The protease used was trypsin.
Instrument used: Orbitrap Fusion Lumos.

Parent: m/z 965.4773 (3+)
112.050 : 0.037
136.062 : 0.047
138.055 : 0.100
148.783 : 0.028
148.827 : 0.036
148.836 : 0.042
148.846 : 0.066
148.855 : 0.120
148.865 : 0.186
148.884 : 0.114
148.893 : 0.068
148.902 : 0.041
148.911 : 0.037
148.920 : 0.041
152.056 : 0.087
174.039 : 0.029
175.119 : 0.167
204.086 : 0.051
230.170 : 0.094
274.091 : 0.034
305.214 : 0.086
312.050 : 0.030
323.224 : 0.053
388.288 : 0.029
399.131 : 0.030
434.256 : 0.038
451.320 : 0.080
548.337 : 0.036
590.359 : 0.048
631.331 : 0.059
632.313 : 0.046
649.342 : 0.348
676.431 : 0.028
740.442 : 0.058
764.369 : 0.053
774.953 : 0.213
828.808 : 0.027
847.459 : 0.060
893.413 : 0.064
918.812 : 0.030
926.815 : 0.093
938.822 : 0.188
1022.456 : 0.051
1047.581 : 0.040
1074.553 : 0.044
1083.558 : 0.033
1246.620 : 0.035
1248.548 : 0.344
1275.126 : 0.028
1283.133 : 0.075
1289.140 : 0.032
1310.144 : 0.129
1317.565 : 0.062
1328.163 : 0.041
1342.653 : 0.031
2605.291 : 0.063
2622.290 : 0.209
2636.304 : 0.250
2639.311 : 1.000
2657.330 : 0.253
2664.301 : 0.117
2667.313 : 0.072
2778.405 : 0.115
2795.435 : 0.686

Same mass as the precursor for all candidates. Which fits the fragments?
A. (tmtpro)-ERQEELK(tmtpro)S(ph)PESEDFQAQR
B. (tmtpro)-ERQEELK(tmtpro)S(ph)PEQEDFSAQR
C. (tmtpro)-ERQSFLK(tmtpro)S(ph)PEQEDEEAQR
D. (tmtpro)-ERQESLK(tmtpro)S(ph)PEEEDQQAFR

Answer: D
How many b and y ions does each candidate match? 7 for A, 4 for B, 4 for C and 11 for D.

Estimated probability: 0.99
What each peak is: 175.119 = y1, 649.342 = y5, 764.369 = y6, 893.413 = y7, 1022.456 = y8, 1248.548 = y10, 434.256 = b1, 590.359 = b2, 847.459 = b4, 1047.581 = b6, 740.442 = b7 2+, 632.313 = y5-NH3, 1317.565 = y11-H3PO4, 774.953 = b8-H3PO4 2+, 1074.553 = b13-H3PO4 2+, 305.214 = tag ion